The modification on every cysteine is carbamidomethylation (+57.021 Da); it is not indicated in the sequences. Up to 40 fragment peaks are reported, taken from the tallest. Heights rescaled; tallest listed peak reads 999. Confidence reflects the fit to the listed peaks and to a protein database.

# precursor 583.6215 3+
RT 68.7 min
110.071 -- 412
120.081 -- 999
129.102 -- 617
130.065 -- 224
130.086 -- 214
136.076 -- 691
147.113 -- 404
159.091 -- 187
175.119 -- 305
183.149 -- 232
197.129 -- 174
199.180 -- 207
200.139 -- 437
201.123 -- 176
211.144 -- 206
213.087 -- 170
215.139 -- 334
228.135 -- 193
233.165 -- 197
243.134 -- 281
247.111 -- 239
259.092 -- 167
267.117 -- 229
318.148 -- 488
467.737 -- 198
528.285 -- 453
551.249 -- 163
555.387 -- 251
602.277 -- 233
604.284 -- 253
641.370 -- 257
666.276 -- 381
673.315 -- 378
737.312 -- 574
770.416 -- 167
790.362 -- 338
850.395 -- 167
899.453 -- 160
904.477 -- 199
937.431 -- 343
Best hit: M[Oxidation]VAPIIEELADEM[Oxidation]AGK
Probability correct: 0.99
PTMs: oxidation on M1 and oxidation on M13
Calculated monoisotopic mass: 1747.8372 Da
Mass error: +3.1 ppm
Backbone bonds with an ion: 10 of 15
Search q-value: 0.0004
Observed mass: 1747.843 Da
Annotation:
y1-H2O 129.102
y1-NH3 130.086
y1 147.113
b2 247.111
b3 318.148
b5 528.285
y5 551.249
y11-H2O^2+ 602.277
b6 641.370
y6 666.276
y7-CH4SO 673.315
y7 737.312
b7 770.416
y8 850.395
b8 899.453

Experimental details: Enzyme used for proteolysis: trypsin. Acquisition: HCD on Orbitrap Exploris 480.